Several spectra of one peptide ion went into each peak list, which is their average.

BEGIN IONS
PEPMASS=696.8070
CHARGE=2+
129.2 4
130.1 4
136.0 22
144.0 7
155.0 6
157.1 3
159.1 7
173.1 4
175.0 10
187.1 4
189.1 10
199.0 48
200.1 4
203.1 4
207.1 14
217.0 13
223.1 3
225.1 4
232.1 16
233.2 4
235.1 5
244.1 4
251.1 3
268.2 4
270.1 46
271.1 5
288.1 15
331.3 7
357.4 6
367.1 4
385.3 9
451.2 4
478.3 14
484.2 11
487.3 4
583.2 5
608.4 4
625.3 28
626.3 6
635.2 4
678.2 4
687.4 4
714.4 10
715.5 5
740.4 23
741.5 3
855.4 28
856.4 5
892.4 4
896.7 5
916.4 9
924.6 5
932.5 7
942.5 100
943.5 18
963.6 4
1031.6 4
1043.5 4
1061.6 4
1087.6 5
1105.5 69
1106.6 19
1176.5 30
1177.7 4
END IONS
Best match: DTAYSDDFFVGR - 99%
Elemental formula: C62H85N15O22 | Bonds covered: 10 of 11 | From protein: Outer membrane porin F (ompF, P02931) | Taxon: Escherichia coli
Ions assigned:
mz,ion
175.0,y1
232.1,y2
331.3,y3
478.3,y4
625.3,y5
740.4,y6
855.4,y7
942.5,y8
1105.5,y9
1176.5,y10
217.0,b2
288.1,b3
451.2,b4
157.1,y1-H2O
608.4,y5-NH3
199.0,b2-H2O
270.1,b3-H2O
635.2,b6-H2O
189.1,a2
136.0,Y immonium
626.3,y5 isotope
741.5,y6 isotope
856.4,y7 isotope
943.5,y8 isotope
1106.6,y9 isotope
1177.7,y10 isotope

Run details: Sample source (organism): Escherichia coli. Tandem mass spectra were obtained by HCD. Low-resolution MS/MS; allow 0.5 m/z on fragment masses.